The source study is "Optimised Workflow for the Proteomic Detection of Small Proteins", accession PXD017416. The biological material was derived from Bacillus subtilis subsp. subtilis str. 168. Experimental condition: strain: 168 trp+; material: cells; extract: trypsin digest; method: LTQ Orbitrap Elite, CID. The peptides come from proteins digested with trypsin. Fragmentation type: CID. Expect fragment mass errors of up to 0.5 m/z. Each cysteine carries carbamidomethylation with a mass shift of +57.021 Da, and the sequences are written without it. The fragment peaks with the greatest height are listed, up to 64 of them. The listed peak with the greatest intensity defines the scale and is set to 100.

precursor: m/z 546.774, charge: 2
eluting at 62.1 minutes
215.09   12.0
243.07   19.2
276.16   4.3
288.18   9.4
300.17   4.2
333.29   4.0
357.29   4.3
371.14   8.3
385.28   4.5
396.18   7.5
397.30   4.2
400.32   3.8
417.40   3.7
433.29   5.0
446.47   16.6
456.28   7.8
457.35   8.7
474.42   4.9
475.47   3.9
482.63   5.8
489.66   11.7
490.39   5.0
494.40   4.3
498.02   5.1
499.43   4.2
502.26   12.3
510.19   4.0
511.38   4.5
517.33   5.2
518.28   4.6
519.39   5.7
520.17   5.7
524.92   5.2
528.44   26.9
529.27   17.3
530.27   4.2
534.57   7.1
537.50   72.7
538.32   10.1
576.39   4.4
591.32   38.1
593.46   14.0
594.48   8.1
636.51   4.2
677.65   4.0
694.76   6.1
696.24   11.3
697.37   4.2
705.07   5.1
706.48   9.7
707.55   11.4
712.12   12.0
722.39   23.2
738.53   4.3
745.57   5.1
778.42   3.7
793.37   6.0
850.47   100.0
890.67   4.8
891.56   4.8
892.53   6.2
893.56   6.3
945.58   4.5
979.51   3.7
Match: LEGAMPAFEK
Confidence in the match: 99%
Other candidates: -
PTMs: none; Molecular formula: C49H77N11O15S; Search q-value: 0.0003; Protein: Putative endonuclease MutS2 (mutSB, P94545); Stretches of unproven order: A7-F8, E9-K10
Annotation:
215.09   12.0 (a2)
243.07   19.2 (b2)
276.16   4.3 (y2)
288.18   9.4 (unknown)
300.17   4.2 (b3)
333.29   4.0 (unknown)
357.29   4.3 (unknown)
371.14   8.3 (b4)
385.28   4.5 (unknown)
396.18   7.5 (unknown)
397.30   4.2 (unknown)
400.32   3.8 (unknown)
417.40   3.7 (unknown)
433.29   5.0 (unknown)
446.47   16.6 (unknown)
456.28   7.8 (unknown)
457.35   8.7 (unknown)
474.42   4.9 (unknown)
475.47   3.9 (unknown)
482.63   5.8 (unknown)
489.66   11.7 (unknown)
490.39   5.0 (unknown)
494.40   4.3 (y4)
498.02   5.1 (unknown)
499.43   4.2 (unknown)
502.26   12.3 (b5)
510.19   4.0 (unknown)
511.38   4.5 (unknown)
517.33   5.2 (unknown)
518.28   4.6 (unknown)
519.39   5.7 (unknown)
520.17   5.7 (unknown)
524.92   5.2 (unknown)
528.44   26.9 (unknown)
529.27   17.3 (unknown)
530.27   4.2 (unknown)
534.57   7.1 (unknown)
537.50   72.7 (parent-H2O²⁺)
538.32   10.1 (unknown)
576.39   4.4 (unknown)
591.32   38.1 (y5)
593.46   14.0 (unknown)
594.48   8.1 (unknown)
636.51   4.2 (unknown)
677.65   4.0 (unknown)
694.76   6.1 (unknown)
696.24   11.3 (unknown)
697.37   4.2 (unknown)
705.07   5.1 (unknown)
706.48   9.7 (unknown)
707.55   11.4 (unknown)
712.12   12.0 (unknown)
722.39   23.2 (y6)
738.53   4.3 (unknown)
745.57   5.1 (unknown)
778.42   3.7 (unknown)
793.37   6.0 (y7)
850.47   100.0 (y8)
890.67   4.8 (unknown)
891.56   4.8 (unknown)
892.53   6.2 (unknown)
893.56   6.3 (unknown)
945.58   4.5 (unknown)
979.51   3.7 (y9)